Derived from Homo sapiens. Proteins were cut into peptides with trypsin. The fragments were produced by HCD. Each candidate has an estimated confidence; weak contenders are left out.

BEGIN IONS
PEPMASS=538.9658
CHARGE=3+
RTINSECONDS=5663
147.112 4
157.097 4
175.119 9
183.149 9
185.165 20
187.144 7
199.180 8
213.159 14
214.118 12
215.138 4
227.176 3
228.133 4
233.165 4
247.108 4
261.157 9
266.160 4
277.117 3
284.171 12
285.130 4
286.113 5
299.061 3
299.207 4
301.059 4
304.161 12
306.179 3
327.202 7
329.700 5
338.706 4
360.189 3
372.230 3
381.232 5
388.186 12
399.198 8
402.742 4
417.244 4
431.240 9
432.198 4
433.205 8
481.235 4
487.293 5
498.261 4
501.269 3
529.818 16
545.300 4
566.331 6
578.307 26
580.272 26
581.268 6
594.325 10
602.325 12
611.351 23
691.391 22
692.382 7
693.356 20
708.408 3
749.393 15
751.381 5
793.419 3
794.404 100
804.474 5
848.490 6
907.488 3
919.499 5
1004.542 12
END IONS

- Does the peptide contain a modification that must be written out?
  Yes. Present: deamidation on Q12.

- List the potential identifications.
  LVINGNPITIFQ[+0.9840]ER
Match confidence: 0.99

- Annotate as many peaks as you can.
  - y1, 175.119
- a2, 185.165
- int IT-CO, 187.144
- b2, 213.159
- int IT, 215.138
- int IN, 228.133
- int FQ[+0.9840], 277.117
- int NGN, 286.113
- y2, 304.161
- int VIN, 327.202
- int INGN, 399.198
- y3, 433.205
- y13+++, 501.269
- y4, 580.272
- b6-NH3, 594.325
- b6, 611.351
- y5, 693.356
- b7, 708.408
- y6, 794.404
- y7, 907.488
- y8, 1004.542